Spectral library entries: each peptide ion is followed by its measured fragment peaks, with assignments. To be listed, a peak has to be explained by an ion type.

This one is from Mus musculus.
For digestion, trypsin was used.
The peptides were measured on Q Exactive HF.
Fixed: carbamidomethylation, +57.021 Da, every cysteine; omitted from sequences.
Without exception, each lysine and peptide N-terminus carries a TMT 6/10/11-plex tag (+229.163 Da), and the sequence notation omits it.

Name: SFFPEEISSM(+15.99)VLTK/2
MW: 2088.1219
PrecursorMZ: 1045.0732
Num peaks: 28
120.081 7 F immonium
227.103 10 PE internal
230.170 100 tag ion
289.208 15 a1
317.202 51 b1
356.145 22 PEE internal
376.276 42 y1
436.276 35 a2
446.261 8 b2-18
464.271 72 b2
469.230 9 PEEI internal
477.324 33 y2
583.345 44 a3
590.408 26 y3
611.340 55 b3
689.477 12 y4
772.516 9 y5-64
809.441 6 a5
837.437 13 b5
859.546 8 y6-64
938.484 8 a6
946.579 15 y7-64
966.478 26 b6
1013.071 6 parent-64^2
1013.572 12 parent-64^2 iso1
1059.662 5 y8-64
1079.565 8 b7
1414.800 10 y11-64
P(correct): 99%

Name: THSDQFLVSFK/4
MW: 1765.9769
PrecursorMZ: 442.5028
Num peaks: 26
101.072 16 Q immonium
110.072 3 H immonium
120.081 100 F immonium
230.171 26 tag ion
234.642 9 b2^2
278.159 7 b3^2
326.667 11 b4-18^2
331.218 7 b1
335.672 53 b4^2
376.276 69 y1
390.696 11 b5-18^2
391.190 7 b5-17^2
399.701 95 b5^2
440.282 4 a2
468.278 16 b2
473.236 13 b6^2
523.345 25 y2
555.310 5 b3
592.367 4 y3-18
610.377 41 y3
670.337 47 b4
709.446 5 y4
770.401 4 a5
798.396 22 b5
917.468 4 a6
945.465 6 b6
P(correct): 99%

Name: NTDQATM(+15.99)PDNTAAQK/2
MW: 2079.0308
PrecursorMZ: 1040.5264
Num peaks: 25
230.170 100 tag ion
316.218 10 a1
344.213 29 b1
376.276 42 y1
417.266 9 a2
445.261 12 b2
487.307 7 y2-17
504.335 29 y2
532.293 7 a3
560.289 84 b3
575.373 27 y3
646.409 23 y4
660.353 20 a4
688.345 34 b4
731.388 11 a5
747.459 10 y5
759.385 31 b5
832.438 10 a6
842.424 10 b6-18
860.432 30 b6
943.469 15 b7-64
1008.528 12 parent-64^2
1073.581 30 y8
1155.549 9 b9-64
1257.667 6 y10-64
P(correct): 99%

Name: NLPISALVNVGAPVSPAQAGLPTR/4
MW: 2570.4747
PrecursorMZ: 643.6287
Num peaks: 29
101.072 17 Q immonium
141.102 22 AP-28 internal
169.097 26 AP internal
169.134 50 PV-28 internal
175.119 27 y1
186.124 25 VN-28 internal
197.129 23 PV internal
214.119 47 VN internal
230.171 57 tag ion
271.140 17 NVG internal
284.161 29 PVS internal
297.156 22 PAQ internal
344.214 27 b1
356.193 39 y3-17
373.220 36 y3
429.303 16 a2
457.298 100 b2
543.326 50 y5
614.363 52 y6
667.437 29 b4
736.458 40 b5-18
742.422 32 y7
754.468 40 b5
813.461 18 y8
825.505 94 b6
910.512 53 y9
938.590 38 b7
997.546 31 y10
1193.668 23 y12
P(correct): 99%